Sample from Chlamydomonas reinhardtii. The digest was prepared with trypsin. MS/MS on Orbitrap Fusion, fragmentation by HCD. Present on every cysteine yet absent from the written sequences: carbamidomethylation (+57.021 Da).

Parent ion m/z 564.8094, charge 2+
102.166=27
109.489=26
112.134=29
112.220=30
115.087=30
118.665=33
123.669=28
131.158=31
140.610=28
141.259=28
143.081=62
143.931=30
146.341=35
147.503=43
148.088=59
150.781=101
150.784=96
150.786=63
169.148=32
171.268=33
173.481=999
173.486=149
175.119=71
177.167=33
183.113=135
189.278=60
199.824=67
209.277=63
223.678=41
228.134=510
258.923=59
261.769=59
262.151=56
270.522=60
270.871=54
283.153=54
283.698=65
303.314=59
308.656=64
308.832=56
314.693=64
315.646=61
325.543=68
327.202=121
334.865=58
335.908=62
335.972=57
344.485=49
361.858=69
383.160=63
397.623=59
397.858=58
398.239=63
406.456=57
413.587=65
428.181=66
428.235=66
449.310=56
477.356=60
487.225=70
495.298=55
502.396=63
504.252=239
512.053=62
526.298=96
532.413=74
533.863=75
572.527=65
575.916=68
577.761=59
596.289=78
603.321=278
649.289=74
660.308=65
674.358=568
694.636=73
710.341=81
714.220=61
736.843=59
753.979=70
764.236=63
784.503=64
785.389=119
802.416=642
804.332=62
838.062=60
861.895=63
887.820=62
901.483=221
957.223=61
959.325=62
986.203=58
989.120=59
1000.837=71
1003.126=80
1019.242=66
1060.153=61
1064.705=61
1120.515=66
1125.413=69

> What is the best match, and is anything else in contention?
GAVVQAVNQSR
Estimated probability: 99%

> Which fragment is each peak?
175.119 y1 | 262.151 y2 | 504.252 y4 | 603.321 y5 | 674.358 y6 | 802.416 y7 | 901.483 y8 | 228.134 b3 | 327.202 b4 | 526.298 b6 | 487.225 y4-NH3 | 785.389 y7-NH3 | 398.239 internal AVVQ

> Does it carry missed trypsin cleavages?
No.

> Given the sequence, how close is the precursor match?
The error is -0.4 ppm relative to the theoretical m/z of 564.8096.

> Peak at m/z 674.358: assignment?
The ion y6 gives the peak at m/z 674.358; it corresponds to the last 6 residues (AVNQSR), charge 1+.